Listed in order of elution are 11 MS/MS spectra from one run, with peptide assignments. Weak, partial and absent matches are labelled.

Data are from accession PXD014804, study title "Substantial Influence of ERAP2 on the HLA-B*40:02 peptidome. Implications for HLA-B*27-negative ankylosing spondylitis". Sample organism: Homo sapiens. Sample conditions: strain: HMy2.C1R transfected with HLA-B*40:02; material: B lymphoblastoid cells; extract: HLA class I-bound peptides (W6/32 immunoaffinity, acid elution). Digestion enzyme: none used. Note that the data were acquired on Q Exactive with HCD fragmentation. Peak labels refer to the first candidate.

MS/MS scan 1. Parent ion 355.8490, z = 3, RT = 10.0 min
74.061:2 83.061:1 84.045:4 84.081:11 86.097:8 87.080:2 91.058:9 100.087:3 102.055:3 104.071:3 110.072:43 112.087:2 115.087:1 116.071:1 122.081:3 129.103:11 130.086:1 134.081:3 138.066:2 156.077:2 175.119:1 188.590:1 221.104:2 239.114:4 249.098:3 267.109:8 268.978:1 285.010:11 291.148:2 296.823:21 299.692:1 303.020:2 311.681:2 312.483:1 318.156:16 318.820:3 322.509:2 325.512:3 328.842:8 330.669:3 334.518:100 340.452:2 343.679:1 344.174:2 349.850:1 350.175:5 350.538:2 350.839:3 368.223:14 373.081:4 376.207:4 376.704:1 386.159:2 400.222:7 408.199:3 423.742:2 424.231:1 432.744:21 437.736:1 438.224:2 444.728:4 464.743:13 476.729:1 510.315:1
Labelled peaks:
400.22 → y(6)^2+
464.74 → y(7)^2+
267.11 → b(2)
368.22 → y(6)-CH4SO^2+
432.74 → y(7)-CH4SO^2+
249.10 → b(2)-H2O
386.16 → b(3)-H2O
239.11 → a(2)
334.52 → p-CH4SO^3+
349.85 → p-H2O^3+
350.18 → p-NH3^3+
84.05 → immonium E-H2O
86.10 → immonium L/I
102.06 → immonium E
110.07 → immonium H
112.09 → immonium R-NH3
Sequence: HEHAM(+15.99)RRL (0.75)
Observed mass: 1064.525 Da

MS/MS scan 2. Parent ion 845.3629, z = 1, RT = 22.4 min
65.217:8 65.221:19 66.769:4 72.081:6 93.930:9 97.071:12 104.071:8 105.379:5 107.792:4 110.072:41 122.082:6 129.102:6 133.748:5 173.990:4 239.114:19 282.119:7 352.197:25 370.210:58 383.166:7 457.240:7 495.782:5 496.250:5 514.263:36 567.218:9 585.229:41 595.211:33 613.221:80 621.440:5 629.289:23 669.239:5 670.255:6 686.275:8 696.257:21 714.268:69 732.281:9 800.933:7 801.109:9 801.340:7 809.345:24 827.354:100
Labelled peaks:
370.21 → y(3)
457.24 → y(4)
514.26 → y(5)
629.29 → y(6)
613.22 → b(6)
714.27 → b(7)
352.20 → y(3)-H2O
496.25 → y(5)-H2O
595.21 → b(6)-H2O
696.26 → b(7)-H2O
585.23 → a(6)
686.28 → a(7)
827.35 → p-H2O
239.11 → int(HT)
282.12 → int(GSH)
383.17 → int(GSHT)
110.07 → immonium H
Sequence: SEDGSHTL (0.99)
Share of listed intensity explained: 76%; Bond coverage: 6 of 7; Species: Homo sapiens; Observed mass: 844.356 Da

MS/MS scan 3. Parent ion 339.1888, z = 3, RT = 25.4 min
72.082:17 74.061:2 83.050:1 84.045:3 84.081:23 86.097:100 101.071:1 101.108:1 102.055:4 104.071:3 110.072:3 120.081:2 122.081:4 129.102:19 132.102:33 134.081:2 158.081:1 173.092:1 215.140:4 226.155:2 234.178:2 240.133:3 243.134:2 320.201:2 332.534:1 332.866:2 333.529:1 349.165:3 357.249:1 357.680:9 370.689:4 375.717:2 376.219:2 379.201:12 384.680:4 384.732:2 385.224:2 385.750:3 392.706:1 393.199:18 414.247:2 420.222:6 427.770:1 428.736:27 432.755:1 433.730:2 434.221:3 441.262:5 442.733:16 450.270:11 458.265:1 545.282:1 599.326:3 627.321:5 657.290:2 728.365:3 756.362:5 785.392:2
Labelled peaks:
132.10 → y(1)
414.25 → b(3)
785.39 → b(6)
393.20 → b(6)^2+
442.73 → b(7)^2+
240.13 → b(2)-H2O
433.73 → b(7)-H2O^2+
434.22 → b(7)-NH3^2+
101.11 → a(1)
72.08 → immonium V
84.05 → immonium E-H2O
84.08 → immonium K-NH3
86.10 → immonium L/I
101.07 → immonium Q
102.06 → immonium E
Sequence: KEREQNVL (0.85)
Share of listed intensity explained: 57%; Bond coverage: 3 of 7; Species: Homo sapiens; Observed mass: 1014.545 Da

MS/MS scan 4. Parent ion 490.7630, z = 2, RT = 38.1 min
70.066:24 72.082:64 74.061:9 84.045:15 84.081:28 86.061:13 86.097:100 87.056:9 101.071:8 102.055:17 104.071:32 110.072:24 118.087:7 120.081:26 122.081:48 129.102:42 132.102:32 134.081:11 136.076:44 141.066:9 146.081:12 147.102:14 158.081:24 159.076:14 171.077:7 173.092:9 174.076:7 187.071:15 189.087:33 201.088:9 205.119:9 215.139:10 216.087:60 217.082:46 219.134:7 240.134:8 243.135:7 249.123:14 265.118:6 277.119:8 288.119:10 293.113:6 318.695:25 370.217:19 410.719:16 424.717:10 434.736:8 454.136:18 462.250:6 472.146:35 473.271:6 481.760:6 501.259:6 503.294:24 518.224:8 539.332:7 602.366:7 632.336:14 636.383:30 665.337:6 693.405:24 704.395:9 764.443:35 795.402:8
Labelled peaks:
132.10 → y(1)
539.33 → y(5)
636.38 → y(6)
318.70 → y(6)^2+
693.41 → y(7)
764.44 → y(8)
217.08 → b(2)
288.12 → b(3)
189.09 → a(2)
481.76 → p-H2O^2+
70.07 → immonium P
84.05 → immonium E-H2O
86.10 → immonium L/I
102.06 → immonium E
Sequence: SEAGPGPRPL (0.99)
Share of listed intensity explained: 33%; Bond coverage: 5 of 9; Species: Homo sapiens; Observed mass: 979.511 Da

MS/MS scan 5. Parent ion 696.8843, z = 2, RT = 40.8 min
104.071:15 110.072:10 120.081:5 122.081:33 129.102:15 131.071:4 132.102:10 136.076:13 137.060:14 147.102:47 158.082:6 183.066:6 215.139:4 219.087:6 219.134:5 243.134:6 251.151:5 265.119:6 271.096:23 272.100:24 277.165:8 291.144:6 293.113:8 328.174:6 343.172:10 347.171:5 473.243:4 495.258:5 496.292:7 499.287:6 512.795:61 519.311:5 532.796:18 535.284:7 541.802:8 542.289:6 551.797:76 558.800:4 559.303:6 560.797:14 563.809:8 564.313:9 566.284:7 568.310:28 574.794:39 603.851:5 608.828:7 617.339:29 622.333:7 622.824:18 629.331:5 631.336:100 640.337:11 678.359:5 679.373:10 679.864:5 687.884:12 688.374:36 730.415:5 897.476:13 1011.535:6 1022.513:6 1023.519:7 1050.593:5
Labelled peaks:
132.10 → y(1)
496.29 → y(4)
1050.59 → y(9)
603.85 → y(10)^2+
343.17 → b(3)
897.48 → b(8)
574.79 → b(10)^2+
631.34 → b(11)^2+
566.28 → b(10)-NH3^2+
622.33 → b(11)-H2O^2+
622.82 → b(11)-NH3^2+
687.88 → p-H2O^2+
688.37 → p-NH3^2+
110.07 → immonium H
Sequence: GERPLTKDNHLL (0.99)
Share of listed intensity explained: 31%; Bond coverage: 5 of 11; Species: Homo sapiens; Observed mass: 1391.754 Da

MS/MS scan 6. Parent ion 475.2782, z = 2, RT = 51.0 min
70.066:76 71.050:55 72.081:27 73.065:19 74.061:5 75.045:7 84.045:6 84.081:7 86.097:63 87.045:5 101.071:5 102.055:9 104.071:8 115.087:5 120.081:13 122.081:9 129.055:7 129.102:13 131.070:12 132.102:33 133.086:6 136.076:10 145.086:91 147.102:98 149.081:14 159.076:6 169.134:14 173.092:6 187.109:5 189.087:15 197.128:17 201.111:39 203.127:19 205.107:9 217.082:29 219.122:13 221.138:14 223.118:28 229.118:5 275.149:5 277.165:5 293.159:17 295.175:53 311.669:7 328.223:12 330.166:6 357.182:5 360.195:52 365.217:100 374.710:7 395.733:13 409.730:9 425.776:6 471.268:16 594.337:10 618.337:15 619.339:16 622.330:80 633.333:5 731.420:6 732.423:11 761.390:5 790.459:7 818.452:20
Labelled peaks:
132.10 → y(1)
328.22 → y(3)
622.33 → b(6)
311.67 → b(6)^2+
360.20 → b(7)^2+
818.45 → b(8)
409.73 → b(8)^2+
173.09 → a(2)
594.34 → a(6)
790.46 → a(8)
365.22 → int(PAPV)
70.07 → immonium P
72.08 → immonium V
84.05 → immonium E-H2O
86.10 → immonium L/I
102.06 → immonium E
Sequence: AERPPAPVL (0.98)
Share of listed intensity explained: 39%; Bond coverage: 3 of 8; Species: Homo sapiens; Observed mass: 948.542 Da

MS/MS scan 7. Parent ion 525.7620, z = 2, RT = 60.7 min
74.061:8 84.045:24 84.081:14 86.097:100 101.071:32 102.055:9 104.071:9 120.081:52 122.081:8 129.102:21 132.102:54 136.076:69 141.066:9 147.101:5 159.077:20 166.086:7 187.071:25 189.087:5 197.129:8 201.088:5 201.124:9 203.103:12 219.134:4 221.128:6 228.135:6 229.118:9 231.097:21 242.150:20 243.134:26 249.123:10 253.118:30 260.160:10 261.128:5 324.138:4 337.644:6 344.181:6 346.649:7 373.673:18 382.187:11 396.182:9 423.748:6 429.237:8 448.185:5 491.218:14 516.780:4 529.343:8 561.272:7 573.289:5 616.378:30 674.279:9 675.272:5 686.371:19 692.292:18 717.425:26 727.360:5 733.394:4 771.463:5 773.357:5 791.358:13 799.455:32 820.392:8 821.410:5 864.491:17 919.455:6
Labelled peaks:
132.10 → y(1)
260.16 → y(2)
231.10 → b(2)
344.18 → b(3)
491.22 → b(4)
692.29 → b(6)
791.36 → b(7)
242.15 → y(2)-H2O
243.13 → y(2)-NH3
674.28 → b(6)-H2O
675.27 → b(6)-NH3
727.36 → b(7)-CH4SO
773.36 → b(7)-H2O
74.06 → a(1)
203.10 → a(2)
448.19 → int(M(+15.99)SNV)
84.05 → immonium E-H2O
86.10 → immonium L/I
101.07 → immonium Q
102.06 → immonium E
Sequence: TEIM(+15.99)SNVQL (0.99)
Share of listed intensity explained: 40%; Bond coverage: 6 of 8; Species: Homo sapiens; Observed mass: 1049.509 Da

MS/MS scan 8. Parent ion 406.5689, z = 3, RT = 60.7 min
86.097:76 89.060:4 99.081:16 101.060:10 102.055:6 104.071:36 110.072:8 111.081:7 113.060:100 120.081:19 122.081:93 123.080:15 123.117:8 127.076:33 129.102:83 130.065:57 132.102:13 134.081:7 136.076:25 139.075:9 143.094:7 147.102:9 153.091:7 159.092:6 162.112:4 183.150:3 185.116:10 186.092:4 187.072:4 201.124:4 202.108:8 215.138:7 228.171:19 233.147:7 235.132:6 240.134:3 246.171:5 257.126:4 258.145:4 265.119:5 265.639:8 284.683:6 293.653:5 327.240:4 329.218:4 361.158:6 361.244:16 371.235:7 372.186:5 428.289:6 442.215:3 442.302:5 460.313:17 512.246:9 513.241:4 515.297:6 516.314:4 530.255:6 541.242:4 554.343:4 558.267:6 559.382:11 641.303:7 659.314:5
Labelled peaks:
132.10 → y(1)
233.15 → y(2)
361.24 → y(3)
460.31 → y(4)
559.38 → y(5)
258.15 → b(2)
372.19 → b(3)
558.27 → b(4)
659.31 → b(5)
215.14 → y(2)-H2O
442.30 → y(4)-H2O
240.13 → b(2)-H2O
541.24 → b(4)-NH3
641.30 → b(5)-H2O
327.24 → int(VVK)
329.22 → int(VKT)
428.29 → int(TVVK)
86.10 → immonium L/I
102.06 → immonium E
159.09 → immonium W
Sequence: KENWTVVKTL (0.99)
Share of listed intensity explained: 23%; Bond coverage: 8 of 9; Species: Homo sapiens; Observed mass: 1216.685 Da

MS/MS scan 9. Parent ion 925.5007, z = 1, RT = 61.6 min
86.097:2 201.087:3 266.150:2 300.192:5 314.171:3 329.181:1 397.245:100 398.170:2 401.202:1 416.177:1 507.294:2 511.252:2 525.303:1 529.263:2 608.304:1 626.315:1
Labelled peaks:
300.19 → y(3)
397.25 → y(4)
525.30 → y(5)
201.09 → b(2)
314.17 → b(3)
401.20 → b(4)
529.26 → b(5)
626.32 → b(6)
511.25 → b(5)-H2O
608.30 → b(6)-H2O
266.15 → int(PPA)
329.18 → int(ISQ)
86.10 → immonium L/I
Sequence: AEISQPPAL (0.99)
Share of listed intensity explained: 97%; Bond coverage: 5 of 8; Species: Homo sapiens; Observed mass: 924.493 Da

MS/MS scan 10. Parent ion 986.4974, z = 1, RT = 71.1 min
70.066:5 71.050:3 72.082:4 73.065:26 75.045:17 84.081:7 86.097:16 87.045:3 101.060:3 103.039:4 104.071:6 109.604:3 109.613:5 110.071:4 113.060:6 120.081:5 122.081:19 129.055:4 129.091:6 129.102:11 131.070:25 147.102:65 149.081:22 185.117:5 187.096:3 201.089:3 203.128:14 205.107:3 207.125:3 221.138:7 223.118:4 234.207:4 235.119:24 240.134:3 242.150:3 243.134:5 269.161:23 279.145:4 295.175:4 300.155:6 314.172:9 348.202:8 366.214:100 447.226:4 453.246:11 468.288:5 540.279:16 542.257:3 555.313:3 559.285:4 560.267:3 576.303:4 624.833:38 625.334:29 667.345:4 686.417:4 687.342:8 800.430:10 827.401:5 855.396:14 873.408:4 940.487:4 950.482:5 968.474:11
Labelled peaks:
269.16 → y(2)
366.21 → y(3)
453.25 → y(4)
540.28 → y(5)
687.34 → y(6)
800.43 → y(7)
300.16 → b(3)
447.23 → b(4)
855.40 → b(8)
348.20 → y(3)-H2O
827.40 → a(8)
968.47 → p-H2O
70.07 → immonium P
86.10 → immonium L/I
110.07 → immonium H
120.08 → immonium F
Sequence: GELFSSPHL (0.99)
Share of listed intensity explained: 35%; Bond coverage: 7 of 8; Species: Homo sapiens; Observed mass: 985.490 Da

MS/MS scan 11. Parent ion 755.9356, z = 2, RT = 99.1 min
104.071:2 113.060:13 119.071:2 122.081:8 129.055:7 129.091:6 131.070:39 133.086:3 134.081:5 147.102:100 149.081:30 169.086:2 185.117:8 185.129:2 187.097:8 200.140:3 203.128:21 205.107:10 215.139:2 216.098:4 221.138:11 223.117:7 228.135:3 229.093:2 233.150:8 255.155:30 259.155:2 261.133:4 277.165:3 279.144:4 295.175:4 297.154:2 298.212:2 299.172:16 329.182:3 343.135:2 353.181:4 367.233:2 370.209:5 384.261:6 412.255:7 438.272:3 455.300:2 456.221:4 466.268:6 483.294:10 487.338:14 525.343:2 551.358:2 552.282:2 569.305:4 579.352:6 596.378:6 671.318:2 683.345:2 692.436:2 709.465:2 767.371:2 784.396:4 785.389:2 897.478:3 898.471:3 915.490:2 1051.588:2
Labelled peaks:
233.15 → y(2)
915.49 → y(8)
185.13 → b(2)
299.17 → b(3)
412.26 → b(4)
483.29 → b(5)
596.38 → b(6)
709.47 → b(7)
1051.59 → b(10)
215.14 → y(2)-H2O
329.18 → y(3)-H2O
784.40 → y(7)-H2O
897.48 → y(8)-H2O
898.47 → y(8)-NH3
466.27 → b(5)-NH3
579.35 → b(6)-NH3
692.44 → b(7)-NH3
384.26 → a(4)
455.30 → a(5)
Sequence: LANIAILNNNLNTL (0.99)
Share of listed intensity explained: 19%; Bond coverage: 8 of 13; Species: Homo sapiens; Observed mass: 1509.857 Da